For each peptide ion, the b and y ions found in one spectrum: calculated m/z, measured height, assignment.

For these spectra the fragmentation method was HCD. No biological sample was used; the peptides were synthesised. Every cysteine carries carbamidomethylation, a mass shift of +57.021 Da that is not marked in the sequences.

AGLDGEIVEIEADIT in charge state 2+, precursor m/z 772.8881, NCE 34
120.066	50	y1
129.066	7	b2
233.150	43	y2
242.150	18	b3
357.177	32	b4
543.241	63	b6
656.325	73	b7
755.393	43	b8
884.436	100	b9
997.520	32	b10
1126.563	18	b11
1197.600	11	b12

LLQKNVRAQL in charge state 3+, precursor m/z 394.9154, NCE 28
132.102	45	y1
227.175	26	b2
260.160	2	y2
293.687	2	y5^2+
348.724	11	b6^2+
355.234	6	b3
414.756	20	y7^2+
426.774	11	b7^2+
478.785	10	y8^2+
487.299	33	y4
526.322	9	b9^2+
535.327	14	y9^2+
586.367	41	y5
597.372	5	b5
700.410	100	y6
828.505	75	y7
923.578	4	b8
956.564	5	y8

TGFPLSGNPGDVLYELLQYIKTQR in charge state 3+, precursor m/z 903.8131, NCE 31
159.076	14	b2
175.119	36	y1
303.178	11	y2
306.145	25	b3
403.198	11	b4
404.225	28	y3
532.320	47	y4
645.404	29	y5
646.372	15	y10^2+
727.904	12	y11^2+
774.378	12	b8
784.446	14	y12^2+
808.468	48	y6
833.980	12	y13^2+
936.526	62	y7
968.531	100	y16^2+
1025.552	13	y17^2+
1049.610	41	y8
1054.063	24	y18^2+
1097.579	79	y19^2+
1154.121	18	y20^2+
1162.694	30	y9
1202.647	45	y21^2+
1204.131	11	b22^2+
1291.737	29	y10
1454.800	34	y11
1567.884	19	y12
1666.953	8	y13
1936.054	6	y16

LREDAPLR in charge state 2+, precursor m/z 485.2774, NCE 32
175.119	63	y1
270.192	8	b2
288.203	3	y2
293.153	3	b5^2+
341.680	12	b6^2+
385.256	12	y3
398.222	1	b7^2+
399.235	3	b3
428.735	8	y7^2+
456.293	100	y4
514.262	94	b4
571.320	15	y5
585.299	49	b5
682.352	8	b6
700.362	40	y6
795.436	32	b7

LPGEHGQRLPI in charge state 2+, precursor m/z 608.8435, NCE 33
132.102	1	y1
211.144	4	b2
229.155	21	y2
268.166	2	b3
342.239	2	y3
397.208	4	b4
410.743	15	y7^2+
438.228	12	b8^2+
475.264	3	y8^2+
494.770	7	b9^2+
498.340	3	y4
503.775	14	y9^2+
534.267	3	b5
543.296	11	b10^2+
552.301	100	y10^2+
626.398	3	y5
683.420	19	y6
719.347	1	b7
820.479	13	y7
875.448	5	b8
949.521	3	y8
988.532	3	b9
1006.543	14	y9
1103.596	4	y10

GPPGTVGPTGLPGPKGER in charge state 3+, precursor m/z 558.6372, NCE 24
155.081	16	b2
175.119	1	y1
252.134	2	b3
309.156	2	b4
361.183	1	y3
370.706	4	y7^2+
410.203	3	b5
455.759	1	y9^2+
509.272	6	b6
554.809	9	y11^2+
566.293	2	b7
583.320	29	y12^2+
586.331	1	y5
632.854	13	y13^2+
643.352	1	y6
683.378	6	y14^2+
711.889	14	y15^2+
740.405	6	y7
750.396	1	b17^2+
760.415	100	y16^2+
764.394	1	b9
821.415	1	b10
853.489	1	y8
910.510	1	y9
934.499	1	b11
1108.611	1	y11
1165.632	1	y12